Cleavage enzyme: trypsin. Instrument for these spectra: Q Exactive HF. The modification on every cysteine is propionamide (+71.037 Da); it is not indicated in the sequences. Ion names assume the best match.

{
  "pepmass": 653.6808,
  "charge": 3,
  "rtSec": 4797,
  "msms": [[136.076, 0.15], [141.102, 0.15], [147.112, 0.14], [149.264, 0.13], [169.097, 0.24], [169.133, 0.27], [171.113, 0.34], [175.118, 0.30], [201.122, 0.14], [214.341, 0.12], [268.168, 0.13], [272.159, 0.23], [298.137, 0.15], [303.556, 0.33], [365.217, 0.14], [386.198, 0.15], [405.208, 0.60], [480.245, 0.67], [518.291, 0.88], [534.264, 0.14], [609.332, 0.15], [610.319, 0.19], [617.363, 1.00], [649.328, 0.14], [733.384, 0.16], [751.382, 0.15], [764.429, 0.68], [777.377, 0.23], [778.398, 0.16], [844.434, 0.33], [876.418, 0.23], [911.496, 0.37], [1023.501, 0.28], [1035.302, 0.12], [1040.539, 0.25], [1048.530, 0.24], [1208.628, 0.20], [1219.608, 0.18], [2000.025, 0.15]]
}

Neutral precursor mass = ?
1958.021 Da, the result of (m/z minus 1.00728) times 3.

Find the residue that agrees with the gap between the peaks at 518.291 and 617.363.
A residue mass of 99.068, that of valine (V), matches the observed gap of 99.072.

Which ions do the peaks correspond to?
141.102: internal-PA-CO
169.097: internal-PA
171.113: b2+
175.118: y1+
272.159: b3+
298.137: internal-PAE
365.217: internal-PPAV
405.208: y3+
480.245: internal-PPAVD
518.291: y4+
617.363: y5+
733.384: b8-H2O+
764.429: y6+
844.434: y15++
911.496: y7+
1023.501: y8-NH3+
1040.539: y8+
1048.530: b11+
1208.628: y10+

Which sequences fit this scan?
VATPPAVDPAEFFVLTER
P(correct): 0.99
Could also be: -

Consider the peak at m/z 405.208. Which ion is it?
mz=405.208; ion=y3+; description=the last 3 residues (TER), charge 1+

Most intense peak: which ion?
Peak at m/z 617.363, assigned y5+: the last 5 residues (VLTER), charge 1+.